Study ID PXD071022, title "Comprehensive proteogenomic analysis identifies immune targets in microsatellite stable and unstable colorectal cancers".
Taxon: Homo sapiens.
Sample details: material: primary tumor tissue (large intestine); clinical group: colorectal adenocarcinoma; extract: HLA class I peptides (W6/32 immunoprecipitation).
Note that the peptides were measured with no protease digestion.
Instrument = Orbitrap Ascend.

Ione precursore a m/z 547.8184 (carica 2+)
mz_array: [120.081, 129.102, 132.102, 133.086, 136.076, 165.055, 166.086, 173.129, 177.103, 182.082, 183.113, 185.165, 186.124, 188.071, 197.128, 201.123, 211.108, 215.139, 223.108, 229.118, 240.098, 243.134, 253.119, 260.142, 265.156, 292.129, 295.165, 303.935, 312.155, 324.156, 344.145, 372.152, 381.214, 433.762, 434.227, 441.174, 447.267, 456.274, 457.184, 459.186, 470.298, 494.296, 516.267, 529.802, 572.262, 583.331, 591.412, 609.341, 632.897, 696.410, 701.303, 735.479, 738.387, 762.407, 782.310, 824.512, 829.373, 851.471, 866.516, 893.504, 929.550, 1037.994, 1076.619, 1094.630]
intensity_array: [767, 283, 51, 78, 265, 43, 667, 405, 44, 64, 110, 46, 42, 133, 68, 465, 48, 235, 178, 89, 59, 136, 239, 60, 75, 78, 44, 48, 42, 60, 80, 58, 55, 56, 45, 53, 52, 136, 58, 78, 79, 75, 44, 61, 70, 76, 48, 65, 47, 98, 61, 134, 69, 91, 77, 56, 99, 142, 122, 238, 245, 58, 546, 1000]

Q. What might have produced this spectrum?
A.
1. EVMKLLKSF (0.99)

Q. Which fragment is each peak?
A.
mz,ion
1094.630,precursor
120.081,immonium F
166.086,y1
201.123,a2
929.550,b8
253.119,y2
456.274,b8-H2O++
735.479,y6
866.516,y7
696.410,b6-H2O
229.118,b2
583.331,b5-H2O
494.296,y4
824.512,b7-H2O
433.762,y7++
381.214,y3
211.108,b2-H2O

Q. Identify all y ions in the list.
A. y1, y2, y3, y4, y6 and y7.